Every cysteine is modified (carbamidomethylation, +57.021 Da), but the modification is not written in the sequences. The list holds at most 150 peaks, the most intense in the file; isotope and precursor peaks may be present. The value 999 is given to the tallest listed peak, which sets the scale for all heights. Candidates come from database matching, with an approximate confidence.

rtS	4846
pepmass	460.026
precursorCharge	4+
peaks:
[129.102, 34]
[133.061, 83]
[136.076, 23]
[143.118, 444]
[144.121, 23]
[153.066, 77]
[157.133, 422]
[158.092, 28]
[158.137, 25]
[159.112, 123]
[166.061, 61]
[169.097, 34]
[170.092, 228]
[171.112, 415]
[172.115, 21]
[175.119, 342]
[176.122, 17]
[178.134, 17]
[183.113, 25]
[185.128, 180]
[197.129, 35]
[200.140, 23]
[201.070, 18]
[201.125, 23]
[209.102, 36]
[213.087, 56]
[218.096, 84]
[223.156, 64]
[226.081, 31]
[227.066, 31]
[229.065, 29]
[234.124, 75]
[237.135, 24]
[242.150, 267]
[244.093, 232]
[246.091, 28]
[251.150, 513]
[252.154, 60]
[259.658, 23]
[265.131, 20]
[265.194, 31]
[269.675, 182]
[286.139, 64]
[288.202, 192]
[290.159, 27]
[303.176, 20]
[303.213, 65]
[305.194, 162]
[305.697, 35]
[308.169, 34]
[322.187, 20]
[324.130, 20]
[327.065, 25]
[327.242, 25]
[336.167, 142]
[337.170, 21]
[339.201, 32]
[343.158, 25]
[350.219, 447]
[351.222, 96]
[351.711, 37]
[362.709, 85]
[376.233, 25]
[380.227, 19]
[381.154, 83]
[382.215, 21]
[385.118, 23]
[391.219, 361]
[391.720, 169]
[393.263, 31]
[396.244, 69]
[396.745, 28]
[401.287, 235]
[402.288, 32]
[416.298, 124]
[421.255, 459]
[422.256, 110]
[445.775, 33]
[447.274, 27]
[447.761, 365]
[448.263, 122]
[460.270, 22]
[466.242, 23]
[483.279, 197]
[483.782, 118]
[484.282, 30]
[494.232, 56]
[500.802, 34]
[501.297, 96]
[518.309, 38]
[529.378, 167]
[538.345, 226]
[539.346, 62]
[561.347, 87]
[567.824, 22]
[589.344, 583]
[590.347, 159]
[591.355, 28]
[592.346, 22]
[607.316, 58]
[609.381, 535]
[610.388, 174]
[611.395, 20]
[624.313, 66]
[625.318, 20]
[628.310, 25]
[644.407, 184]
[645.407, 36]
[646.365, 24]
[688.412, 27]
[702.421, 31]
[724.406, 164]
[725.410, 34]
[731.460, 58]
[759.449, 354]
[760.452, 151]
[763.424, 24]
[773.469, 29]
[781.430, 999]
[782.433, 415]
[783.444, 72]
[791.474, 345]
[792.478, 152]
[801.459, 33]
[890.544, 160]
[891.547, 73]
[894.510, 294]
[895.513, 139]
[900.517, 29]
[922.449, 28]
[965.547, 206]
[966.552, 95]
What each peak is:
y1 175.119
y2 288.202
y3 401.287
y4 538.345
y4 2+ 269.675
y5 609.381
y5 2+ 305.194
y6 724.406
y6 2+ 362.709
y7 781.430
y7 2+ 391.219
y8 894.510
y8 2+ 447.761
y9 965.547
y9 2+ 483.279
b2 251.150
b3 350.219
b4 421.255
b5 518.309
b5 2+ 259.658
b6 589.344
b7 702.421
b8 759.449
b8 2+ 380.227
y1-NH3 158.092
y7-H2O 763.424
y7-H2O 2+ 382.215
a2 223.156
a6 561.347
int VA-CO 143.118
int AL-CO 157.133
int AP 169.097
int VA 171.112
int AL 185.128
int AH 209.102
int HV 237.135
int ALG 242.150
int GDA 244.093
int LGD 286.139
int HVA 308.169
int AHI 322.187
int DAH 324.130
int VAPA 339.201
int GDAH 381.154
int VA-CO isotope 144.121
int AL-CO isotope 158.137
int VA isotope 172.115
y1 isotope 176.122
b2 isotope 252.154
y5 2+ isotope 305.697
b3 isotope 351.222
y7 2+ isotope 391.720
y3 isotope 402.288
b4 isotope 422.256
y8 2+ isotope 448.263
y9 2+ isotope 483.782
y9 2+ 2nd isotope 484.282
y4 isotope 539.346
b6 isotope 590.347
b6 2nd isotope 591.355
y5 isotope 610.388
y5 2nd isotope 611.395
y6 isotope 725.410
b8 isotope 760.452
y7 isotope 782.433
y7 2nd isotope 783.444
y8 isotope 895.513
y9 isotope 966.552
Top hit: LHVAPALGLALGDAHILR [secure]
Elemental formula: C84H141N25O21
Organism: Streptococcus mutans
Measured neutral mass: 1836.075 Da
Residues whose order the peaks leave open: L1-H2

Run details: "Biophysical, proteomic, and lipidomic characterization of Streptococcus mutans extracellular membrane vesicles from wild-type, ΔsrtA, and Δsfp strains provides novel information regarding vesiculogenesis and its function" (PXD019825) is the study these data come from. The material is from Streptococcus mutans serotype C. Experimental condition: material: cytoplasmic membrane; medium: Terleckyj defined medium; genotype: srtA deletion. Protease used: trypsin. These spectra were measured on Q Exactive HF.